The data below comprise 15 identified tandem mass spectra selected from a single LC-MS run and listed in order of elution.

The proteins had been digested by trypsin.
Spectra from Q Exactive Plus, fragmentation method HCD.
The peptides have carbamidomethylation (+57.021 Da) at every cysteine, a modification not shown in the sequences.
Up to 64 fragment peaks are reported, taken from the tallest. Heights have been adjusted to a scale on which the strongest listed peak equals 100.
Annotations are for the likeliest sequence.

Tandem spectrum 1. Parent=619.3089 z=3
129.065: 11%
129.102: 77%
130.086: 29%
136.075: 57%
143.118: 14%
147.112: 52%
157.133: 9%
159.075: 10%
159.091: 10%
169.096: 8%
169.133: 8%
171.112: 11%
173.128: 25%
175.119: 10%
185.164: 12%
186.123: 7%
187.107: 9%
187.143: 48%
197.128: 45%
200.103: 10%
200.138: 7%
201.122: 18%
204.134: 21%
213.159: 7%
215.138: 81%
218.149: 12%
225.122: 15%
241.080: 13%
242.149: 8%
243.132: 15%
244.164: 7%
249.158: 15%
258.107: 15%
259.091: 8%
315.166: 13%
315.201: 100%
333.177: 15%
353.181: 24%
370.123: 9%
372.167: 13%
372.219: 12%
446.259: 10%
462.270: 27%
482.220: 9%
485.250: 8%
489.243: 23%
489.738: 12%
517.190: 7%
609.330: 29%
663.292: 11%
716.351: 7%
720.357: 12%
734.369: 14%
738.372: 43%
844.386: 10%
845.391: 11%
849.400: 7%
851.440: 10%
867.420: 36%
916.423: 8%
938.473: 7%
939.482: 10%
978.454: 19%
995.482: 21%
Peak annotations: y1 +K (147.112), y2 +G (204.134), y3 +E (333.177), y4 +L (446.259), y5 +Y (609.330), y6 +E (738.372), y7 +L (851.440), y8 +S (938.473), b3 +FSH (372.167), b4 +I (485.250), b4++ (243.132), b9 (844.386), y1-H2O (129.102), y1-NH3 (130.086), y2-H2O (186.123), y2-NH3 (187.107), y3-H2O (315.166), y6-H2O (720.357), Imm-Y (136.075), b9 13C (845.391), y8 13C (939.482)
Proposed peptide: FSHISTGGGASLEYLEGK with an M+3 precursor
How sure: 0.99
Explained intensity: 37%
Bond coverage: 11 of 17
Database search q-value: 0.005

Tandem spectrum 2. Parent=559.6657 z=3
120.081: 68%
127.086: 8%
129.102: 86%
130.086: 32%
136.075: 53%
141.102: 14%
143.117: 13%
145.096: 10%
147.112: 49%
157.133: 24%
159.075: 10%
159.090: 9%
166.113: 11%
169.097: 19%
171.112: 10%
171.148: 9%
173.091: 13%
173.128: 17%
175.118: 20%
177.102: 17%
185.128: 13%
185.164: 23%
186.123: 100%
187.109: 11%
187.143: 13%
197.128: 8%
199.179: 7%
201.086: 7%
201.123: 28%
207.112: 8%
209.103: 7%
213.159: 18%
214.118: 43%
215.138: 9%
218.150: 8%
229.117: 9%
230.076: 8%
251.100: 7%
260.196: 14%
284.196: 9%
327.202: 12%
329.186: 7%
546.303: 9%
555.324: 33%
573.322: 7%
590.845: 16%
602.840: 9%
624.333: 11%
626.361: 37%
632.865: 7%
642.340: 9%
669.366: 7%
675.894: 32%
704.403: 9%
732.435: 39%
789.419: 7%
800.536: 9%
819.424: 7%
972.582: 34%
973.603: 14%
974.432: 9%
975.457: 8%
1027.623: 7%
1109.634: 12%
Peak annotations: y1 +K (147.112), y2 +I (260.196), y3++ +L (187.143), y7 (800.536), y9 +GN[+0.9840] (972.582), y10 +H (1109.634), y10++ (555.324), y11++ +A (590.845), y12++ +A (626.361), y13++ +V (675.894), y14++ +I (732.435), b2 +NV (214.118), b3 +I (327.202), y1-H2O (129.102), y1-NH3 (130.086), a2 (186.123), internal-IVA (284.196)
Proposed peptide: NVIVAAHGN[+0.9840]SLRALIK
How sure: 0.95
Explained intensity: 48%
Bond coverage: 10 of 15
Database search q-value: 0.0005

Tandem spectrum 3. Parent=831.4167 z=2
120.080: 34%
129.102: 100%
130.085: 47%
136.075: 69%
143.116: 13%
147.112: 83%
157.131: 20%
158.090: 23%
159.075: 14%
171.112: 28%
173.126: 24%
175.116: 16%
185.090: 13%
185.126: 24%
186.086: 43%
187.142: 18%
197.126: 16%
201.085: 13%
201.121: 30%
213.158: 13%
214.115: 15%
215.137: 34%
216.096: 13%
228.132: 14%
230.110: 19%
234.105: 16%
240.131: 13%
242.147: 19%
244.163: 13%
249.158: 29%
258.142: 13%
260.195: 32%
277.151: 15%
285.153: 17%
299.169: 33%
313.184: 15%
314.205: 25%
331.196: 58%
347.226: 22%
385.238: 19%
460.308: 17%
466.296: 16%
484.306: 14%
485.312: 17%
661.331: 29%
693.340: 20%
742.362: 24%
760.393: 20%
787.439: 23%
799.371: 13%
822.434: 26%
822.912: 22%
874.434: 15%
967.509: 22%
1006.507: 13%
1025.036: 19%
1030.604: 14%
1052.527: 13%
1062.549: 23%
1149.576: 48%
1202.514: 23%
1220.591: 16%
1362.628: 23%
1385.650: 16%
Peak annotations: y1 +K (147.112), y3 +PS (331.196), y6 +GCI (661.331), y7 +V (760.393), y8 +N (874.434), y13 (1362.628), b2 +NA (186.086), b3 +L (299.169), y1-H2O (129.102), y1-NH3 (130.085), y3-H2O (313.184), a2 (158.090), internal-GGT (216.096), internal-LGG (228.132), internal-ALG (242.147)
Proposed peptide: NALGGTCLNVGCIPSK with an M+1 precursor
How sure: 0.85
Could also be: YLADHDTTGLDISIK (0.05)
The evidence is split between these peptides.
Explained intensity: 34%
Bond coverage: 7 of 15
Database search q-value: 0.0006

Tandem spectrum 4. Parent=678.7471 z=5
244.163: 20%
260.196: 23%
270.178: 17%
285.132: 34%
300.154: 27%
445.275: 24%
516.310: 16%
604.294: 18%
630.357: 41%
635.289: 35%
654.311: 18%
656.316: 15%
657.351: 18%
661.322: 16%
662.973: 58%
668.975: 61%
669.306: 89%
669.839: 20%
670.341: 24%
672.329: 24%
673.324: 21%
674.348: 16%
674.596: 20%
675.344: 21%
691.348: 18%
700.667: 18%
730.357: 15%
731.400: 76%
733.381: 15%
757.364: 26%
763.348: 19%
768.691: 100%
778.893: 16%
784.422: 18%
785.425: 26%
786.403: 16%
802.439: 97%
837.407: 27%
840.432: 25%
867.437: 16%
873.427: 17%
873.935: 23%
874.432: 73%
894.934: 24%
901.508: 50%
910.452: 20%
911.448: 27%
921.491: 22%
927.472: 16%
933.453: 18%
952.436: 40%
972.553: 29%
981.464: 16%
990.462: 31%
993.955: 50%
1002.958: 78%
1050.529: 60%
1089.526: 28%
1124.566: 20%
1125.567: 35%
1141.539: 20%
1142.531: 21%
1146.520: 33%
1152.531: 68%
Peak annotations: y2 +IK (260.196), y4 +GQ (445.275), y5 +A (516.310), y6 +N (630.357), y7 +T (731.400), y8 +A (802.439), y9 +V (901.508), y10 +A (972.553), b16++ (837.407), b17++ +D (894.934), b18++ +D (952.436), b18+++ (635.289), b19++ +T (1002.958), b19+++ (668.975), b21+++ +IA (730.357), b22++ +D (1152.531), b22+++ (768.691), y8-H2O (784.422), b7-NH3 (674.348), b19-H2O++ (993.955), internal-AVV (270.178), internal-IAD (300.154), b19+++ 13C (669.306), y8-H2O 13C (785.425)
Proposed peptide: KAGYTAVVSHRSGETEDDTIADIAVATNAGQIK with an M+1 precursor
How sure: 0.90
Explained intensity: 52%
Bond coverage: 14 of 32
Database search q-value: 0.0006

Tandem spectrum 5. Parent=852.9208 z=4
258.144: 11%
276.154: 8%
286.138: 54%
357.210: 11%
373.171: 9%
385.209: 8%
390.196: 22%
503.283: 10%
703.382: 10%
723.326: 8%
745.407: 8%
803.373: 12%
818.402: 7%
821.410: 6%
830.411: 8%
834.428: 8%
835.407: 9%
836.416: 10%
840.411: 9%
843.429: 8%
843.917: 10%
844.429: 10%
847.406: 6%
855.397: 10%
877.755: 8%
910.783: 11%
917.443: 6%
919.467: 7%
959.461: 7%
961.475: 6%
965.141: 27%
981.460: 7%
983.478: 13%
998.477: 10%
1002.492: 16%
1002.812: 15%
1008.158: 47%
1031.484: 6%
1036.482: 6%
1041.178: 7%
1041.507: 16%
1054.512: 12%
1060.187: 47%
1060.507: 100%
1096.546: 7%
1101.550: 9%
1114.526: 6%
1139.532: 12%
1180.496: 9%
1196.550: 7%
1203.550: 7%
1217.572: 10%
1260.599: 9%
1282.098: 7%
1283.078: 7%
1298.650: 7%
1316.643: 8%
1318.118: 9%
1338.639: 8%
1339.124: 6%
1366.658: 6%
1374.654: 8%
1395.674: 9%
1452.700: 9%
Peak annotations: y2 +EK (276.154), y3 +N (390.196), y4 +I (503.283), y6 +EI (745.407), y8 +TD (961.475), y21+++ (877.755), y22+++ +V (910.783), y23+++ +Y (965.141), y24+++ +E (1008.158), y25+++ +V (1041.178), y26+++ +G (1060.187), b3 +DLG (286.138), b4 +V (385.209), b24++ (1452.700), y3-NH3 (373.171), a3 (258.144), a4 (357.210), y25+++ 13C (1041.507)
Proposed peptide: DLGVEYVILGHSERREYYHETDEIINEK with an M+2 precursor
How sure: 0.90
Explained intensity: 40%
Bond coverage: 11 of 27
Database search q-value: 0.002

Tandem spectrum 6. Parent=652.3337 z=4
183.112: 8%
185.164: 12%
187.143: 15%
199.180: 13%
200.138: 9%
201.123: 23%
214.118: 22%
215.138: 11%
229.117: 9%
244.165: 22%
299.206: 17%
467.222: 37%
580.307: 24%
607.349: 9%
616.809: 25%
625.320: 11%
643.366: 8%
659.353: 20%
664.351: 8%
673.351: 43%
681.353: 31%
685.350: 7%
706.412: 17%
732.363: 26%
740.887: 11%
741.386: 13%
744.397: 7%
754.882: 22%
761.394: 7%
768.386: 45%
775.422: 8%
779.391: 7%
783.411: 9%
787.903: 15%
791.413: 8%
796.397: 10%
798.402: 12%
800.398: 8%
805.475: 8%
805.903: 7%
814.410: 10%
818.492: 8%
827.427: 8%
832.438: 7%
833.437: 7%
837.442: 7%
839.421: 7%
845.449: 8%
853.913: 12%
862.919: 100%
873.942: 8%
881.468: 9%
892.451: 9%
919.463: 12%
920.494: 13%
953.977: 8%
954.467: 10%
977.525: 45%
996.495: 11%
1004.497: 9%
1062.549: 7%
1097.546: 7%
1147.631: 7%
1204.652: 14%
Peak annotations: y3 +YER (467.222), y4 +I (580.307), y5 +T (681.353), y6 +S (768.386), y7 +L (881.468), y8 +D (996.495), y9 +T (1097.546), b2 +EV (229.117), b11++ (616.809), b12++ +L (673.351), b13++ +Y (754.882), b15++ +TD (862.919), b16++ +L (919.463), b12-H2O++ (664.351), b14-H2O++ (796.397), b15-H2O++ (853.913), b17-H2O++ (953.977), b17-NH3++ (954.467), b18-H2O++ (1004.497), a2 (201.123), internal-TI-CO (187.143), internal-TI (215.138)
Proposed peptide: EVPGRRGYPGYLYTDLSTIYER with an M+1 precursor
How sure: 0.90
Explained intensity: 50%
Bond coverage: 10 of 21
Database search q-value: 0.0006

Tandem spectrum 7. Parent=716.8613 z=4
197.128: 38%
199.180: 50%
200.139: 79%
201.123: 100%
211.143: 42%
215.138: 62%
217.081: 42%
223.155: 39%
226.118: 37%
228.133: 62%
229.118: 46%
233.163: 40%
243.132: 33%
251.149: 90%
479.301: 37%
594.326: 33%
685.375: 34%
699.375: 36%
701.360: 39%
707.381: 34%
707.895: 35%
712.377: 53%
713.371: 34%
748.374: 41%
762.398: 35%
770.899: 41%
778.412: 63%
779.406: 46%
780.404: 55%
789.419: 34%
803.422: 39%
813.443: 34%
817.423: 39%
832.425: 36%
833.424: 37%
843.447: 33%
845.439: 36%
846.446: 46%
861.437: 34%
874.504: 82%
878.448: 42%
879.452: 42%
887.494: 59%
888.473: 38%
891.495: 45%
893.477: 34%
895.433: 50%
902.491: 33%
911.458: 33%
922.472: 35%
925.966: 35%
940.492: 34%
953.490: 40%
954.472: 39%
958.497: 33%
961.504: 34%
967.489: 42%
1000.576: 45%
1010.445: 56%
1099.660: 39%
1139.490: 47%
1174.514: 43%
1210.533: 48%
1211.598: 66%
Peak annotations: y4 (479.301), y5 +D (594.326), y6 +W (780.404), y7 +D (895.433), y8 +D (1010.445), y9 +E (1139.490), y10 +A (1210.533), b2 +HL (251.149), b14++ (770.899), y6-H2O (762.398), b6-H2O (712.377), b6-NH3 (713.371), a2 (223.155)
Proposed peptide: HLTSKYPIVSIEDGLAEDDWDGFKK with an M+1 precursor
How sure: 0.90
Explained intensity: 22%
Bond coverage: 9 of 24
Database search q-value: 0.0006

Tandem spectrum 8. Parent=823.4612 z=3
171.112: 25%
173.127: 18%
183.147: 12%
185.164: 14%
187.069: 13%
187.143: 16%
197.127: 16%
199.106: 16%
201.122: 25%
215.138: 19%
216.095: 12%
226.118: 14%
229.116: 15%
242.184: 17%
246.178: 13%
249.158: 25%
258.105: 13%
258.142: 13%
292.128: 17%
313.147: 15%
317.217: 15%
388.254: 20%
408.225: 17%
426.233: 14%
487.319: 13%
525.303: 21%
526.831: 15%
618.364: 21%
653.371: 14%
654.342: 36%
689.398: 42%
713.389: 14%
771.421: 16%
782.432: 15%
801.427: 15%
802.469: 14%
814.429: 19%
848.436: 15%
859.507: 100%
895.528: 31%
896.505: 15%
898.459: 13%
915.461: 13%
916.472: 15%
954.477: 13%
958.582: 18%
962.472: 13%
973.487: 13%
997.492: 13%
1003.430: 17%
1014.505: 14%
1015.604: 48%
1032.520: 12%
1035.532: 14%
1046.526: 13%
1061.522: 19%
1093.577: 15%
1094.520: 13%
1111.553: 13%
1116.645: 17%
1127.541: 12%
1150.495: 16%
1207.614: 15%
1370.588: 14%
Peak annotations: y2 +VK (246.178), y3 +A (317.217), y4 +A (388.254), y5 +V (487.319), y6 +M (618.364), y7 +A (689.398), y9 +GL (859.507), y10 +V (958.582), y11 +G (1015.604), y12 +T (1116.645), b2 +LK (242.184), b9 (895.528), internal-TGV (258.142), internal-PGGT (313.147), internal-PGGTI (426.233), internal-PGGTIV (525.303)
Proposed peptide: LKPGGTIVEPTSGNTGVGLAMVAAVK with an M+1 precursor
How sure: 0.90
Explained intensity: 36%
Bond coverage: 12 of 25
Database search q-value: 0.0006

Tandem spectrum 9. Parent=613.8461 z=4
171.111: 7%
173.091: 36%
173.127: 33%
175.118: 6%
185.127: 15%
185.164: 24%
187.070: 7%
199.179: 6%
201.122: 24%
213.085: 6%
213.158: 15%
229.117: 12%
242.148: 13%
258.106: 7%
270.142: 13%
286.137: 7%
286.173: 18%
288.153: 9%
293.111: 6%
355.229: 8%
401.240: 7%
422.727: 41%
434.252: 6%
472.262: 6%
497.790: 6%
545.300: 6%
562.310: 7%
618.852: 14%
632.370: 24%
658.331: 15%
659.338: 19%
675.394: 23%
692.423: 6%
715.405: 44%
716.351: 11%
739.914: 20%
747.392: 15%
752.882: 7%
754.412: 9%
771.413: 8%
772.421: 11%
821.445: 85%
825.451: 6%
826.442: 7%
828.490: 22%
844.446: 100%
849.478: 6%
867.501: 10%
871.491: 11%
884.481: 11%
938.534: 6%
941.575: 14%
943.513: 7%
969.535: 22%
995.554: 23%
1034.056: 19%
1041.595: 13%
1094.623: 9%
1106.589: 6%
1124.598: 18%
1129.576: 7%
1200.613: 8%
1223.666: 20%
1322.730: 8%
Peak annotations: y11 (1200.613), y16++ (884.481), y18++ +GL (969.535), y19++ +E (1034.056), b2 +TA (173.091), b3 +I (286.173)
Proposed peptide: TAIVEGLAQRIVNGEVPDSLKNK with an M+1 precursor
How sure: 0.85
Explained intensity: 11%
Bond coverage: 6 of 22
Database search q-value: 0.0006

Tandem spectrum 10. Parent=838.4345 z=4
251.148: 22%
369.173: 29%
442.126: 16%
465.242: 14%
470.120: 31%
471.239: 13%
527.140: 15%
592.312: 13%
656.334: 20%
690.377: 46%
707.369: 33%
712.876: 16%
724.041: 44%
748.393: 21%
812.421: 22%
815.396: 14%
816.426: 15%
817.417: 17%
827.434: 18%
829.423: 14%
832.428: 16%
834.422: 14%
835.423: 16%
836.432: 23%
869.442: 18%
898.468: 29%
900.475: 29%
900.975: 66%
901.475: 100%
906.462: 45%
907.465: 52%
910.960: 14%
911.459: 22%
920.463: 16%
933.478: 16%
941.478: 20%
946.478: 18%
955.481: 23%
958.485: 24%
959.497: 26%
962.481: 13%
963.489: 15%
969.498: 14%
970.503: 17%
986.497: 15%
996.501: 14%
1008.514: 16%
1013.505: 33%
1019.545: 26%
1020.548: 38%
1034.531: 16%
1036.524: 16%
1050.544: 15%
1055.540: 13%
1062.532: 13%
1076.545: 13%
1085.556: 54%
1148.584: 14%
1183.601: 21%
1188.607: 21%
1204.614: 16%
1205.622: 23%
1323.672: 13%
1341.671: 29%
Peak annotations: y6 (690.377), y7 +H (827.434), y8 +A (898.468), y9 +N[+0.9840] (1013.505), y11 +GL (1183.601), y13 +GT (1341.671), y17++ (835.423), y20++ +AQG (963.489), y23++ +QEL (1148.584), b2 +HL (251.148), b6 (707.369), b8 +PH (941.478), b8++ (471.239), b11++ +LQE (656.334), b12++ +L (712.876), b13++ +A (748.393), b14++ +Q (812.421), b16++ +GG (869.442), b18++ +TA (955.481), b17-H2O++ (910.960), b17-NH3++ (911.459), b18-H2O++ (946.478), b19-NH3++ (996.501)
Proposed peptide: HLEDVLPHLQELAQGGTAVGTGLN[+0.9840]AHPEFAVK with an M+1 precursor
How sure: 0.90
Explained intensity: 33%
Bond coverage: 17 of 31

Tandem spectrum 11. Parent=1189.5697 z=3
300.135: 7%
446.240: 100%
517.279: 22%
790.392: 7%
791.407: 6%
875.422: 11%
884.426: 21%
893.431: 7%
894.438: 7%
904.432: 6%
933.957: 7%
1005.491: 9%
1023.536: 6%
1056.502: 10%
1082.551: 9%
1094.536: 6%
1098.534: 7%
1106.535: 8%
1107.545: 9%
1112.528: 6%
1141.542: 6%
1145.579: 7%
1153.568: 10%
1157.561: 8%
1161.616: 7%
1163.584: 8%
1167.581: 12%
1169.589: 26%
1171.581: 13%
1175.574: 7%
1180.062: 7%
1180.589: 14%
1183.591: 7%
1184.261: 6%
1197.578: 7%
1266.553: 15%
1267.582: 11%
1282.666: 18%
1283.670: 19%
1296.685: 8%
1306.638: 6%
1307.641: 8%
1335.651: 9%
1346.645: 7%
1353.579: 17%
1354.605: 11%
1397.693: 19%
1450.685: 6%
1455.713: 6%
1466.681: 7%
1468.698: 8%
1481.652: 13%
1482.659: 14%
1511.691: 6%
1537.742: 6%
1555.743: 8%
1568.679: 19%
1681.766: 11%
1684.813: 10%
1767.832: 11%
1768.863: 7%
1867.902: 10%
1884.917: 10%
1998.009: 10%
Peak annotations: y4 (446.240), y5 +A (517.279), y7 +CL (790.392), y8 +N (904.432), y9 +T (1005.491), y10 +T (1106.535), y11 +C (1266.553), y12 +S (1353.579), y14 +GA (1481.652), y15 +S (1568.679), y16 +I (1681.766), b9 (1056.502), b10 +I (1169.589), b11 +L (1282.666), b12 +D (1397.693), b14 +GT (1555.743), b15 +E (1684.813), b16++ +T (893.431), b17 +V (1884.917), b18 +I (1998.009), b14-H2O (1537.742), b16-H2O (1767.832), b16-H2O++ (884.426), b17-NH3 (1867.902), b17-H2O++ (933.957), b21-NH3++ (1098.534), b22-H2O++ (1141.542), internal-APM (300.135), y10 13C (1107.545), b11 13C (1283.670), y14 13C (1482.659)
Proposed peptide: TVVYNVNHEILDGTETVISGASCTTNCLAPMAK with an M+1 precursor
How sure: 0.99
Explained intensity: 64%
Bond coverage: 18 of 32
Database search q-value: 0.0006

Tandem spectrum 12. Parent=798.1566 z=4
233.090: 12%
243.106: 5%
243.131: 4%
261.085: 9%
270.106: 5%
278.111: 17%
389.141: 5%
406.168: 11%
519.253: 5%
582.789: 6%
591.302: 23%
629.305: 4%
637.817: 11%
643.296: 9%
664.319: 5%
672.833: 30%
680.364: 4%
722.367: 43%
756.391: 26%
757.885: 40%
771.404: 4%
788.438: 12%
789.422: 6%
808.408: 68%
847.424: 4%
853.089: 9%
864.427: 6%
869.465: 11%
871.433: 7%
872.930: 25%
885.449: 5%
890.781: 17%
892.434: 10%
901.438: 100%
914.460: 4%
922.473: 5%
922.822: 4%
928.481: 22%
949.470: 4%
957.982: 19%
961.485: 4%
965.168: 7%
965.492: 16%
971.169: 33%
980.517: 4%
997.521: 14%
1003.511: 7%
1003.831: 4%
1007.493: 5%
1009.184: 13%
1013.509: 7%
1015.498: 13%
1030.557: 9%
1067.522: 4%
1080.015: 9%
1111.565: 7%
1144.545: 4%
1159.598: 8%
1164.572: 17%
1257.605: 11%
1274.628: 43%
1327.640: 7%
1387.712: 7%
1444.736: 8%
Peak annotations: y6 (756.391), y10++ (591.302), y11++ +Y (672.833), y12++ +V (722.367), y13++ +A (757.885), y14++ +T (808.408), y15++ +E (872.930), y16++ +G (901.438), y17++ +L (957.982), y18++ +D (1015.498), y19++ +E (1080.015), y20++ +E (1144.545), y22+++ +RI (853.089), y23+++ +L (890.781), y24+++ +L (928.481), y25+++ +Q (971.169), y26+++ +N (1009.184), b2 +YN (278.111), b3 +Q (406.168), b4 +L (519.253), b6 +LR (788.438), b8 +IE (1030.557), b9 +E (1159.598), b10 +D (1274.628), b10++ (637.817), b11 +L (1387.712), b12 +G (1444.736), y9-NH3 (1067.522), y10-NH3 (1164.572), y10-NH3++ (582.789), y11-NH3 (1327.640), y11-NH3++ (664.319), y16-H2O++ (892.434), y17-NH3++ (949.470), b2-NH3 (261.085), b3-NH3 (389.141), b6-NH3 (771.404), b10-NH3 (1257.605), b10-NH3++ (629.305), b15-H2O++ (864.427), b16-NH3++ (914.460), internal-NQ (243.106), internal-IE (243.131)
Proposed peptide: YNQLLRIEEDLGETAVYPGRDAFYSIR with an M+1 precursor
How sure: 0.99
Explained intensity: 83%
Bond coverage: 18 of 26
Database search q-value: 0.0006

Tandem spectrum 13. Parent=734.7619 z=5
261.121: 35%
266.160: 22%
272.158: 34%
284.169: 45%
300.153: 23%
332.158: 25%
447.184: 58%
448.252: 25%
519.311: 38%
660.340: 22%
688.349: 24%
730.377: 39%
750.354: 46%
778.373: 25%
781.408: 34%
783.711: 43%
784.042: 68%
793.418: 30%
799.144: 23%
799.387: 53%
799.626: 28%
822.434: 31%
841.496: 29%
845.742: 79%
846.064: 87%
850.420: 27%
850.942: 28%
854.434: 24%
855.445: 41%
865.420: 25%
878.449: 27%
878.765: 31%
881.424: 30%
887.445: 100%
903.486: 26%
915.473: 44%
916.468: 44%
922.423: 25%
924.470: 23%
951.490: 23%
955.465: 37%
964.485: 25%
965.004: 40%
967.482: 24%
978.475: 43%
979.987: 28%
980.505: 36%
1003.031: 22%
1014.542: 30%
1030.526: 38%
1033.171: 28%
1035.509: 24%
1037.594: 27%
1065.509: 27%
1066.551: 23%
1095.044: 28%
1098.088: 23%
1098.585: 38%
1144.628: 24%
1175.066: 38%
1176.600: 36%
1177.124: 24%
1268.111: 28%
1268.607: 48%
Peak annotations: y2 +HK (284.169), y11++ (660.340), y13++ +LE (781.408), y15++ +PD (887.445), y16++ +K (951.490), y18++ +TG (1030.526), y19++ +E (1095.044), y19+++ (730.377), y20++ +C (1175.066), y20+++ (783.711), y21++ +W (1268.111), y21+++ (845.742), y22+++ +V (878.765), y23+++ +L (916.468), y25+++ +AD (978.475), b9 (922.423), b10 +L (1035.509), y2-H2O (266.160), y15-H2O++ (878.449), internal-ADL (300.153), internal-YAP (332.158), internal-PYAD (447.184), y20+++ 13C (784.042), y21++ 13C (1268.607)
Proposed peptide: GLAYAPYADLVWCETGKPDLEYARNFAEAIHK with an M+1 precursor
How sure: 0.90
Explained intensity: 43%
Bond coverage: 12 of 31
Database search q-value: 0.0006

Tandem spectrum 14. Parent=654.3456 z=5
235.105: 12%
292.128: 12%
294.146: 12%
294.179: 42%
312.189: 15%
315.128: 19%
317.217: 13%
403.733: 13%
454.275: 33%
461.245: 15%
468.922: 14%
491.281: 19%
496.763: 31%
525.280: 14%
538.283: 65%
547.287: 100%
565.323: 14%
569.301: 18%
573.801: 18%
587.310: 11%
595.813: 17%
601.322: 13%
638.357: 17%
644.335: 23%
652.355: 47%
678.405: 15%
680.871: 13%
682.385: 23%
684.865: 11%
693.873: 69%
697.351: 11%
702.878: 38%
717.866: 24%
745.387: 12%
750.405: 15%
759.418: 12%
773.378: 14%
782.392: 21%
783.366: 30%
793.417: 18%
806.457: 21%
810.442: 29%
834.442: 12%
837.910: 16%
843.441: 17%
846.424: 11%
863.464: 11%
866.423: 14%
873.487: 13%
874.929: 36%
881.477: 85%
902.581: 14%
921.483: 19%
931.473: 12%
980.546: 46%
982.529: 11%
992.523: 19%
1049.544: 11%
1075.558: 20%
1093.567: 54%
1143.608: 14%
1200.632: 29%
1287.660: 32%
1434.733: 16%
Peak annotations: y3 +GLK (317.217), y4 +H (454.275), y5 +D (569.301), y6 +L (682.385), y7 +Q (810.442), y8 +A (881.477), y9 +V (980.546), y10 +Y (1143.608), y11 +G (1200.632), y12 +S (1287.660), y12++ (644.335), y13 +F (1434.733), y13++ (717.866), y14++ +E (782.392), y15++ +Q (846.424), y16++ +G (874.929), y17++ +L (931.473), b5 (565.323), b6 +L (678.405), b7 +Q (806.457), b7++ (403.733), b8 +D (921.483), b8++ (461.245), b9 +A (992.523), b9++ (496.763), b10 +T (1093.567), b10++ (547.287), b11++ +P (595.813), b12++ +L (652.355), b13++ +T (702.878), b13+++ (468.922), b14++ +L (759.418), y7-NH3 (793.417), y8-H2O (863.464), y14-H2O++ (773.378), y15-NH3++ (837.910), y16-NH3++ (866.423), b10-H2O (1075.558), b10-H2O++ (538.283), b13-H2O++ (693.873), b16-NH3++ (843.441), internal-FS (235.105), internal-FSG (292.128), internal-TPL-H2O (294.179), internal-TPL (312.189), internal-QDA (315.128)
Proposed peptide: IGRTHLQDATPLTLGQEFSGYVAQLDHGLK with an M+2 precursor
How sure: 0.99
Explained intensity: 83%
Bond coverage: 23 of 29
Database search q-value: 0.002

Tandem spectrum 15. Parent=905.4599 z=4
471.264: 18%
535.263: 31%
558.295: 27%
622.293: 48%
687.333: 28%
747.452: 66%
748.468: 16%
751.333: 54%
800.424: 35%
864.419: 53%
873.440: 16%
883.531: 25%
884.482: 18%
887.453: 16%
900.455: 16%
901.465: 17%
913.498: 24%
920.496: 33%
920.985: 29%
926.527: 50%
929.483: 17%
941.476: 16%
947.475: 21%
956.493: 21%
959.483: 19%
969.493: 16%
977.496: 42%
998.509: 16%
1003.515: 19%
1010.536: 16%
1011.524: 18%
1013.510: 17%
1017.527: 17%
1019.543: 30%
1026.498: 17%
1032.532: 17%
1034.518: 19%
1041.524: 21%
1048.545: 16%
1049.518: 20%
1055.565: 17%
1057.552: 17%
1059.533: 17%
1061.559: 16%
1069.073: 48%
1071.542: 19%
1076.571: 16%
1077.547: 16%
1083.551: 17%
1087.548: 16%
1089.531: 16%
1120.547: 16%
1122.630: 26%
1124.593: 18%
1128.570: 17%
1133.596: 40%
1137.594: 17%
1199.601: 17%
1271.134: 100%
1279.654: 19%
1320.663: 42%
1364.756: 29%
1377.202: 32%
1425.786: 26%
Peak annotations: y5 (535.263), y6 +S (622.293), y7 +E (751.333), y8 +L (864.419), y9 +L (977.496), y10 +V (1076.571), y28+++ (1034.518), b13 (1425.786), b17++ (920.496), b19++ +PT (1019.543), b20++ +V (1069.073), b21++ +E (1133.596), b23++ +CD (1271.134), b24++ +V (1320.663), b25++ +L (1377.202), y5-CH4SO (471.264), y6-CH4SO (558.295), y7-CH4SO (687.333), y8-CH4SO (800.424), y9-CH4SO (913.498), y9-H2O (959.483), y10-NH3 (1059.533), b19-H2O++ (1010.536), b21-H2O++ (1124.593), p-H2O++++ (900.455)
Proposed peptide: STIVDIIGREIIDSRGNPTVECDVLLESGVM[+15.9949]GR with an M+2 precursor
How sure: 0.90
Explained intensity: 51%
Bond coverage: 12 of 32
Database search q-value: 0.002